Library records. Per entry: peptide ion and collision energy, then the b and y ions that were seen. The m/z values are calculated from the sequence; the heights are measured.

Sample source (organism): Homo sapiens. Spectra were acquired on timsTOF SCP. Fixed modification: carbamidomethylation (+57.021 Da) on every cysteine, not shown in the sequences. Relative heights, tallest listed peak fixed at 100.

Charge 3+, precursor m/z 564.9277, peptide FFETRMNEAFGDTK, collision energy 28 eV
(248.160 50%) = y2
(295.144 78%) = b2
(506.724 90%) = y9++
(567.277 34%) = y5
(635.298 27%) = y11++
(699.820 89%) = y12++
(773.354 100%) = y13++

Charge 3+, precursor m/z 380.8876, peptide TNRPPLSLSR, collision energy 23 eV
(262.151 62%) = y2
(283.656 72%) = b5++
(372.199 45%) = b3
(375.235 35%) = y3
(385.232 44%) = y7++
(462.267 100%) = y4
(463.283 80%) = y8++
(469.252 53%) = b4
(520.304 35%) = y9++
(575.351 78%) = y5
(672.404 25%) = y6
(766.421 41%) = b7
(769.457 35%) = y7

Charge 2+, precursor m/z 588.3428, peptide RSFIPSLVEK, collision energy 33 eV
(276.155 58%) = y2
(375.224 73%) = y3
(391.209 71%) = b3
(488.308 33%) = y4
(504.293 80%) = b4
(575.340 38%) = y5
(672.393 51%) = y6
(688.378 100%) = b6
(801.462 80%) = b7
(900.530 67%) = b8
(932.545 21%) = y8
(1029.573 27%) = b9

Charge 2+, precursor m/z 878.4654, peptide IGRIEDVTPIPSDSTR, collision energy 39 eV
(363.199 100%) = y3
(569.341 47%) = b5
(662.310 27%) = y6
(684.367 51%) = b6
(783.436 26%) = b7
(973.495 40%) = y9

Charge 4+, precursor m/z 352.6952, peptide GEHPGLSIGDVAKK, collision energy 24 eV
(275.208 75%) = y2
(324.130 65%) = b3
(346.245 76%) = y3
(478.204 100%) = b5
(560.340 73%) = y5
(591.289 49%) = b6
(617.362 98%) = y6
(631.330 54%) = b13++
(678.321 74%) = b7
(730.446 44%) = y7

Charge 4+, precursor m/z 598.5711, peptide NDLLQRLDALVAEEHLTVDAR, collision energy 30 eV
(230.077 100%) = b2
(343.161 60%) = b3
(406.225 63%) = y7++
(456.245 45%) = b4
(470.746 75%) = y8++
(535.267 50%) = y9++
(561.299 73%) = y5
(570.786 13%) = y10++
(584.304 62%) = b5
(620.320 48%) = y11++
(674.383 39%) = y6

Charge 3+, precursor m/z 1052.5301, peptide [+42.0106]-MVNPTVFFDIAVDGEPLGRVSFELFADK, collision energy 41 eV
(273.127 28%) = b2
(387.170 46%) = b3
(484.222 39%) = b4
(585.270 61%) = b5
(684.339 40%) = b6
(804.425 51%) = y14++
(832.936 35%) = y15++
(1051.025 77%) = b19++
(1089.557 56%) = y20++
(1100.559 100%) = b20++
(1236.626 73%) = y22++
(1376.692 47%) = b12